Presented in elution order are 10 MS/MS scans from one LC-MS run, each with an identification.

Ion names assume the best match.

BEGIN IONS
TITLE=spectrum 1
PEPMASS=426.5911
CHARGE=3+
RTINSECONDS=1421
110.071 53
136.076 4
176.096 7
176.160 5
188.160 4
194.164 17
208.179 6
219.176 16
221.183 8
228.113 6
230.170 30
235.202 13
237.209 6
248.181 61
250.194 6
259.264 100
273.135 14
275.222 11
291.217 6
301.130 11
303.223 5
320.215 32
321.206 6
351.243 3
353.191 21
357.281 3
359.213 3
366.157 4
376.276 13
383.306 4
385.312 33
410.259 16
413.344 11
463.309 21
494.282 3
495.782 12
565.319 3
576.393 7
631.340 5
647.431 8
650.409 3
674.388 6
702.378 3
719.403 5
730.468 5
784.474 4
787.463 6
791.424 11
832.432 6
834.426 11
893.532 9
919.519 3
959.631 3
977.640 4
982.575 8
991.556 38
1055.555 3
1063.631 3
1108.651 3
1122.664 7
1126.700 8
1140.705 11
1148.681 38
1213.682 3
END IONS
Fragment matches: y1 +K[+229.1629] 376.276, y2 +S 463.309, y3 +L 576.393, y4 +A 647.431, b3 +[+229.1629]-HYT 631.340, b4 +A 702.378, y5-H2O 730.468, y6-H2O 893.532, a4 674.388, imm(H) 110.071, imm(Y) 136.076, cleaved tag 230.170
Candidates, best first:
1. [+229.1629]-HYTALSK[+229.1629] - 95%
Mods: a TMT 6/10/11-plex tag on the N-terminus and a TMT 6/10/11-plex tag on K7
Theoretical neutral mass: 1276.7545 Da
Cleavages seen: 4 of 6
Organism: Bacillus subtilis
Measured neutral mass: 1276.751 Da
Stretches of unproven order: H1-T3

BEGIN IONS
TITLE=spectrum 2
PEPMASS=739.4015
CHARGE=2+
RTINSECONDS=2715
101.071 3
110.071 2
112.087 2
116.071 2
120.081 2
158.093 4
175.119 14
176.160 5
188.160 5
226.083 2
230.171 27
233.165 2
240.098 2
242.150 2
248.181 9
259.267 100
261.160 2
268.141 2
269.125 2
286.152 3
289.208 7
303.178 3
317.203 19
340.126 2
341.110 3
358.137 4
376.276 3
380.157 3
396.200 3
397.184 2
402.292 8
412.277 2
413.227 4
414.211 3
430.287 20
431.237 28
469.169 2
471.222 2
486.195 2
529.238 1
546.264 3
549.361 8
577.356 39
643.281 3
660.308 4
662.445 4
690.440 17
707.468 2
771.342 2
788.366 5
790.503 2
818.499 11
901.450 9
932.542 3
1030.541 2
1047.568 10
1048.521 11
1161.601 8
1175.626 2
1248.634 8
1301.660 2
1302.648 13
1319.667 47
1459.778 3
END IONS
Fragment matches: y1 +R 175.119, y2 +Q 303.178, y3 +Q 431.237, y4 +D 546.264, y5 +N 660.308, y6 +Q 788.366, y7 +I 901.450, y8 +F 1048.521, y9 +L 1161.601, b1 +[+229.1629]-S 317.203, b2 +L 430.287, b3 +F 577.356, b4 +I 690.440, b5 +Q 818.499, b6 +N 932.542, b7 +D 1047.568, b8 +Q 1175.626, y1-NH3 158.093, y2-NH3 286.152, y3-H2O 413.227, y3-NH3 414.211, y4-NH3 529.238, y5-NH3 643.281, y6-NH3 771.342, b2-H2O 412.277, b7-NH3 1030.541, a1 289.208, a2 402.292, a3 549.361, a4 662.445, a5 790.503, int. LF-CO 233.165, int. IQ 242.150, int. LF 261.160, int. QND 358.137, int. IQND 471.222, int. QNDQ 486.195, imm(Q) 101.071, imm(R-NH3) 112.087, imm(F) 120.081, cleaved tag 230.171
Candidates, best first:
1. [+229.1629]-SLFIQNDQQR - 99%
Mods: a TMT 6/10/11-plex tag on the N-terminus
Theoretical neutral mass: 1476.7888 Da
Cleavages seen: 9 of 9
Organism: Bacillus subtilis
Measured neutral mass: 1476.788 Da
Stretches of unproven order: none

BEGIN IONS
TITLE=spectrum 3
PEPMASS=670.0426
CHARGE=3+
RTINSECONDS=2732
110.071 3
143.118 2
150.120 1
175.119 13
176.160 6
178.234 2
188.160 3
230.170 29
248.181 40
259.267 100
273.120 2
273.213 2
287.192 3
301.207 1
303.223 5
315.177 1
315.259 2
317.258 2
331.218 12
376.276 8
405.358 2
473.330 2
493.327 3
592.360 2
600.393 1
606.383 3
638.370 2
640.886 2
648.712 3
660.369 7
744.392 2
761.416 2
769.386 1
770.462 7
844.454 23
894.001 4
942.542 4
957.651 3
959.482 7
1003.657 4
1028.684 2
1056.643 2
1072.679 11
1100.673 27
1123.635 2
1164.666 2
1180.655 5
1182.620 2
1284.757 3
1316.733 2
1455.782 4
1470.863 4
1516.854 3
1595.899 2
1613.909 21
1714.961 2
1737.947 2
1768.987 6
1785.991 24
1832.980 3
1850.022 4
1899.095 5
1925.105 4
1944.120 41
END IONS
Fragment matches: y1 +R 175.119, y6 660.369, y7 +T 761.416, b1 +[+229.1629]-T 331.218, b5++ 493.327, b6 +D 1100.673, y2-NH3 273.120, y7-NH3 744.392, y8-CH4SO 844.454, y9-CH4SO 959.482, y10-CH4SO 1316.733, y13-CH4SO 1613.909, b8-CH4SO 1284.757, b10-CH4SO 1470.863, b10-H2O 1516.854, a1 303.223, a6 1072.679, prec-CH4SO+++ 648.712, cleaved tag 230.170
Candidates, best first:
1. [+229.1629]-TPSLK[+229.1629]DM[+15.9949]TVSAIDR - 90%
Mods: a TMT 6/10/11-plex tag on the N-terminus, a TMT 6/10/11-plex tag on K5 and oxidation on M7
Theoretical neutral mass: 2007.1076 Da
Cleavages seen: 6 of 13
Organism: Bacillus subtilis
Measured neutral mass: 2007.106 Da
Stretches of unproven order: P2-K5, V9-D13

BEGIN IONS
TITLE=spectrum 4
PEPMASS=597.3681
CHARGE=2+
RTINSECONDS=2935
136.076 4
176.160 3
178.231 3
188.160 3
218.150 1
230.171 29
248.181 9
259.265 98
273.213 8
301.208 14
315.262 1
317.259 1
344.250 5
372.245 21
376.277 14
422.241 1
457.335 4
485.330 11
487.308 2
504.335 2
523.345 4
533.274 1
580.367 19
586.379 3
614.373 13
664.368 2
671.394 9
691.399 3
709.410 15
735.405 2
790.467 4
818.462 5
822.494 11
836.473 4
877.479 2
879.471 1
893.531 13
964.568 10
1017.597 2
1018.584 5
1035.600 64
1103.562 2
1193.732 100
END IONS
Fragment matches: y1 +K[+229.1629] 376.277, y2 +F 523.345, y3 +G 580.367, y4 +E 709.410, y5 +I 822.494, y6 +A 893.531, b1 +[+229.1629]-A 301.208, b2 +A 372.245, b3 +I 485.330, b4 +E 614.373, b5 +G 671.394, b6 +F 818.462, y4-H2O 691.399, a1 273.213, a2 344.250, a3 457.335, a4 586.379, a6 790.467, prec 1193.732, cleaved tag 230.171
Candidates, best first:
1. [+229.1629]-AAIEGFK[+229.1629] - 99%
Mods: a TMT 6/10/11-plex tag on the N-terminus and a TMT 6/10/11-plex tag on K7
Theoretical neutral mass: 1192.7222 Da
Cleavages seen: 6 of 6
Organism: Bacillus subtilis
Measured neutral mass: 1192.722 Da
Stretches of unproven order: none

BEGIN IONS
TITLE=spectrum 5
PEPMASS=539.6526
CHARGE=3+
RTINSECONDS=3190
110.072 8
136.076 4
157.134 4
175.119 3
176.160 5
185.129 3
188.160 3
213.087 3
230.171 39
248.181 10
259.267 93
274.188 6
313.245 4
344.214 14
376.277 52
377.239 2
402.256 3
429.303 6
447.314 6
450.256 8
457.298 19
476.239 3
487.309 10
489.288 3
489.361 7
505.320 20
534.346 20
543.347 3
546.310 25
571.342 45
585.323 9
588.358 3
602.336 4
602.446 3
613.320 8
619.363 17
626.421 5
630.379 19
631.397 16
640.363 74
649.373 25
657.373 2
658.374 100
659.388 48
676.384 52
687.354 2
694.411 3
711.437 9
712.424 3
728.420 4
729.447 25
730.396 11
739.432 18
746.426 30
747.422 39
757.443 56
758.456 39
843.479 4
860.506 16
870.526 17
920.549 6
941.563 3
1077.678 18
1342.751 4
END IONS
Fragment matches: y1 +K[+229.1629] 376.277, y2 +E 505.320, y3 +N 619.363, y4 +G 676.384, y5 +A 747.422, y6 +L 860.506, b1 +[+229.1629]-N 344.214, b2 +L 457.298, b3 +N 571.342, b4 +S 658.374, b5 +V 757.443, b6 +L 870.526, b7 +A 941.563, y2-H2O 487.309, y3-NH3 602.336, y5-NH3 730.396, y6-NH3 843.479, b4-H2O 640.363, b5-H2O 739.432, a2 429.303, a3 543.347, a4 630.379, a5 729.447, int. LA-CO 157.134, int. LA 185.129, cleaved tag 230.171
Candidates, best first:
1. [+229.1629]-NLNSVLAGNEK[+229.1629] - 99%
Mods: a TMT 6/10/11-plex tag on the N-terminus and a TMT 6/10/11-plex tag on K11
Theoretical neutral mass: 1615.9299 Da
Cleavages seen: 10 of 10
Organism: Bacillus subtilis
Measured neutral mass: 1615.936 Da
Stretches of unproven order: none
Probable co-eluting peptide: [+229.1629]-TASGIVLPDSAK[+229.1629] (3+), giving b2 402.256, y2 447.314, b3 489.288, y3 534.346, b4 546.310, y4 649.373, y5 746.426

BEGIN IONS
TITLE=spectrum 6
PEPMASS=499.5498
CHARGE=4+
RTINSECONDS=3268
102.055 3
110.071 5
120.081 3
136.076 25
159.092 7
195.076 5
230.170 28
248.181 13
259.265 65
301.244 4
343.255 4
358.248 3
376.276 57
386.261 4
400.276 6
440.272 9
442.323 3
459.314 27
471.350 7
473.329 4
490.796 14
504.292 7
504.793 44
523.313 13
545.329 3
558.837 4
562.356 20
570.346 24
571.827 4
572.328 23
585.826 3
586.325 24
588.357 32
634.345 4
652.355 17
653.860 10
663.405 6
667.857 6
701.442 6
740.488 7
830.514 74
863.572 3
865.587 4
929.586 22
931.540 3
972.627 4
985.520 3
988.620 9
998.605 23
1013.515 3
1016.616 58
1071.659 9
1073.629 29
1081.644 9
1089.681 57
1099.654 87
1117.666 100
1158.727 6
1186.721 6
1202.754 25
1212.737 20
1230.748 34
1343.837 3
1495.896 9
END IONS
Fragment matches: y1 +K[+229.1629] 376.276, y2 +M[+15.9949] 523.313, y3 +E 652.355, b2++ +[+229.1629]-K[+229.1629]Q 358.248, b3 +D 830.514, b4 +V 929.586, b5 +S 1016.616, b6 +T 1117.666, b7 +L 1230.748, b8 +I 1343.837, y2-CH4SO 459.314, y3-CH4SO 588.357, y3-H2O 634.345, y4-CH4SO 701.442, b5-H2O 998.605, b6-H2O 1099.654, b7-H2O 1212.737, a5 988.620, a7 1202.754, imm(E) 102.055, cleaved tag 230.170
Candidates, best first:
1. [+229.1629]-K[+229.1629]QDVSTLIEM[+15.9949]K[+229.1629] - 99%
Mods: a TMT 6/10/11-plex tag on the N-terminus, a TMT 6/10/11-plex tag on K1, oxidation on M10 and a TMT 6/10/11-plex tag on K11
Theoretical neutral mass: 1994.1690 Da
Cleavages seen: 9 of 10
Organism: Bacillus subtilis
Measured neutral mass: 1994.170 Da
Stretches of unproven order: K1-Q2

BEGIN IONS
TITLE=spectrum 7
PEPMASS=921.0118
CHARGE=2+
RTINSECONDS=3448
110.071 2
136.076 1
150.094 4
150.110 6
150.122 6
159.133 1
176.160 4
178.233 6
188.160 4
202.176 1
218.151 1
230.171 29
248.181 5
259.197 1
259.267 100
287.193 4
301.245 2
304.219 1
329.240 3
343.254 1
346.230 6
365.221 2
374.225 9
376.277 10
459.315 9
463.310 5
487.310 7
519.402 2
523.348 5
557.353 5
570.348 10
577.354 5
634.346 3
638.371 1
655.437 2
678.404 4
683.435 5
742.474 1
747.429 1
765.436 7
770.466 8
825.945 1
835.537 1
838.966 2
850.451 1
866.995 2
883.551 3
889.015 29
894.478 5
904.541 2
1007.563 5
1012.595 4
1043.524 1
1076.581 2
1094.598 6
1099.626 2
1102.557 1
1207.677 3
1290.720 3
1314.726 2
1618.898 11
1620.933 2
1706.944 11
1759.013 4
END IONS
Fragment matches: y1 +K[+229.1629] 376.277, y2 +S 463.310, y3 +N 577.354, y4 +T 678.404, y5 +S 765.436, y6 +E 894.478, y7 +L 1007.563, y8 +S 1094.598, y9 +L 1207.677, b1 +[+229.1629]-G 287.193, b2 +S 374.225, b3 +L 487.310, b4 +M[+15.9949] 634.346, b5 +L 747.429, y10-CH4SO 1290.720, b4-CH4SO 570.348, b5-CH4SO 683.435, b6-CH4SO 770.466, b7-CH4SO 883.551, b8-CH4SO 1012.595, b9-CH4SO 1099.626, b11-CH4SO 1314.726, a1 259.197, a2 346.230, a3 459.315, prec-CH4SO++ 889.015, cleaved tag 230.171
Candidates, best first:
1. [+229.1629]-GSLM[+15.9949]LSLESTNSK[+229.1629] - 99%
Mods: a TMT 6/10/11-plex tag on the N-terminus, oxidation on M4 and a TMT 6/10/11-plex tag on K13
Theoretical neutral mass: 1840.0018 Da
Cleavages seen: 12 of 12
Organism: Bacillus subtilis
Measured neutral mass: 1840.009 Da
Stretches of unproven order: none

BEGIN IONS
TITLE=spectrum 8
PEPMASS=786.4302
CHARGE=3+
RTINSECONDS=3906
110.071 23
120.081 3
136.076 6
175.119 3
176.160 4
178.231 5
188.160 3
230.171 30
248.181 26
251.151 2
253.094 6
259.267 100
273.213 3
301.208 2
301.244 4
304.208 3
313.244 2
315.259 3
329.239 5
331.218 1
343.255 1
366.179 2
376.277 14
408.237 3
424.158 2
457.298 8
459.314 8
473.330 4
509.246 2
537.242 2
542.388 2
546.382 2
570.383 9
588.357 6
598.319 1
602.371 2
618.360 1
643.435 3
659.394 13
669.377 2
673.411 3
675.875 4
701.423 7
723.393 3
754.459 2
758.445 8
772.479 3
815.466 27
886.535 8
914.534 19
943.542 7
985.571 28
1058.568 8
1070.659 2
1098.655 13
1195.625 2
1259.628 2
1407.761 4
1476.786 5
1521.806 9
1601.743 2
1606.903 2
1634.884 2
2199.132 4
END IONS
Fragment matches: y1 +K[+229.1629] 376.277, y4 +AEM[+15.9949] 723.393, y9 1259.628, b1 +[+229.1629]-V 329.239, b2 +Q 457.298, b3 +L 570.383, b4 +M 701.423, b5 +G 758.445, b6 +G 815.466, b7 +V 914.534, b8 +A 985.571, b9 +L 1098.655, b10++ +H 618.360, b11++ +D 675.875, b12 +G 1407.761, b13 +N 1521.806, b14 +I 1634.884, y2-CH4SO 459.314, y3-CH4SO 588.357, y4-CH4SO 659.394, y5-CH4SO 772.479, y7-CH4SO 943.542, y8-CH4SO 1058.568, y9-CH4SO 1195.625, a1 301.244, a3 542.388, a7 886.535, a9 1070.659, a14 1606.903, int. LHD 366.179, int. HDGN 424.158, imm(H) 110.071, cleaved tag 230.171
Candidates, best first:
1. [+229.1629]-VQLMGGVALHDGNIAEM[+15.9949]K[+229.1629] - 99%
Mods: a TMT 6/10/11-plex tag on the N-terminus, oxidation on M17 and a TMT 6/10/11-plex tag on K18
Theoretical neutral mass: 2356.2649 Da
Cleavages seen: 15 of 17
Organism: Bacillus subtilis
Measured neutral mass: 2356.269 Da
Stretches of unproven order: A15-M17

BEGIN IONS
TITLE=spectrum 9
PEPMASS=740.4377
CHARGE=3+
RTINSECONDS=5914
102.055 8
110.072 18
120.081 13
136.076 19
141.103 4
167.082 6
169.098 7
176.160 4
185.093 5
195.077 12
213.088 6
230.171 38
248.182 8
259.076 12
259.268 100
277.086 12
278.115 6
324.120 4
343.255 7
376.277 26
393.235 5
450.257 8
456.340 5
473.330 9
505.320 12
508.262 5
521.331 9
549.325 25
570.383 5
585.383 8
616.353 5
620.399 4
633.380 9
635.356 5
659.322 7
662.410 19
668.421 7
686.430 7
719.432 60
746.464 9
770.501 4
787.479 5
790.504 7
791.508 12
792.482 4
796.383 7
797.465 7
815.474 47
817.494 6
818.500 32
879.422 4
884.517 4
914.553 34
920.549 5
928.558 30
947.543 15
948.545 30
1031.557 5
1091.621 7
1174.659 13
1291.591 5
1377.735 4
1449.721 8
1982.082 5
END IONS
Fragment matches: y1 +K[+229.1629] 376.277, y2 +E 505.320, y3 +Q 633.380, y4 +L 746.464, y5 +A 817.494, y6 +P 914.553, b1 +[+229.1629]-L 343.255, b2 +L 456.340, b3 +E 585.383, b4 +T 686.430, b5 +E 815.474, b6 +L 928.558, b7 +Y 1091.621, y3-NH3 616.353, b4-H2O 668.421, b5-H2O 797.465, b8-H2O 1174.659, a5 787.479, imm(E) 102.055, imm(Y) 136.076, cleaved tag 230.171
Candidates, best first:
1. [+229.1629]-LLETELYTLPALQEK[+229.1629] - 99%
Mods: a TMT 6/10/11-plex tag on the N-terminus and a TMT 6/10/11-plex tag on K15
Theoretical neutral mass: 2218.2866 Da
Cleavages seen: 13 of 14
Organism: Bacillus subtilis
Measured neutral mass: 2218.291 Da
Stretches of unproven order: T8-L9

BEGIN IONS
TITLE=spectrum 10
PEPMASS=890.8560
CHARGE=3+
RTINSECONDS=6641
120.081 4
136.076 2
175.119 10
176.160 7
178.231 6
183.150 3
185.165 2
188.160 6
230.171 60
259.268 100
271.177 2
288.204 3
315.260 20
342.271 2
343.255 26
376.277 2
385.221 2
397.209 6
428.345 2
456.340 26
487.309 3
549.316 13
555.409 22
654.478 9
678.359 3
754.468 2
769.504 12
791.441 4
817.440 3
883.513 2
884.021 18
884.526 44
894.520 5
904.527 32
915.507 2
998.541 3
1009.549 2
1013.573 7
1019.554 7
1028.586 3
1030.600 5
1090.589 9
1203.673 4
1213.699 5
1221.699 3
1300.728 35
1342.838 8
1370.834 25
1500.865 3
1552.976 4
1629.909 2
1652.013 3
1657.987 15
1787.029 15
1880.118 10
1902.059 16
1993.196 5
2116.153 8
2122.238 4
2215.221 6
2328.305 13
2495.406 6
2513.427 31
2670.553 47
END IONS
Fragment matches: y1 +R 175.119, y2 +L 288.204, y4 +FN 549.316, y5 +E 678.359, y6 +L 791.441, y7 +I 904.527, y8 +D 1019.554, y9 +A 1090.589, y10 +I 1203.673, y11 +P 1300.728, y12 +K[+229.1629] 1657.987, y13 +E 1787.029, y14 +D 1902.059, y16 +VD 2116.153, y17 +V 2215.221, y18 +L 2328.305, b1 +[+229.1629]-I 343.255, b2 +L 456.340, b3 +V 555.409, b4 +V 654.478, b5 +D 769.504, b6 +D 884.526, b7 +E 1013.573, b8 +K[+229.1629] 1370.834, b11 +PIA 1652.013, b12++ +D 884.021, b13 +I 1880.118, b14 +L 1993.196, b15 +E 2122.238, y2-NH3 271.177, y3-NH3 385.221, a1 315.260, a2 428.345, a8 1342.838, prec 2670.553, int. PIAD 397.209, int. EK[+229.1629] 487.309, imm(F) 120.081, cleaved tag 230.171
Candidates, best first:
1. [+229.1629]-ILVVDDEK[+229.1629]PIADILEFNLR - 99%
Mods: a TMT 6/10/11-plex tag on the N-terminus and a TMT 6/10/11-plex tag on K8
Theoretical neutral mass: 2669.5409 Da
Cleavages seen: 17 of 18
Organism: Bacillus subtilis
Measured neutral mass: 2669.546 Da
Stretches of unproven order: F16-N17

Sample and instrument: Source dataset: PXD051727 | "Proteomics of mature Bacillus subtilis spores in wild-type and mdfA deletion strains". organism=Bacillus subtilis PY79. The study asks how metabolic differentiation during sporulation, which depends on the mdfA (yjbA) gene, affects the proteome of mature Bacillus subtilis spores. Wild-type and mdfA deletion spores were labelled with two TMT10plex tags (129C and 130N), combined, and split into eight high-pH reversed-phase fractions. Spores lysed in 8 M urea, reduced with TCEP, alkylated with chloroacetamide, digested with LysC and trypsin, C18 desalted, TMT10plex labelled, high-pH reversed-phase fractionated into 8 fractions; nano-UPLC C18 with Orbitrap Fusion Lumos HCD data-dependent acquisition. Sample details: strain: PY79; material: mature spores; extract: high pH reversed-phase peptide fraction; fraction: 5. Digestion was done with trypsin.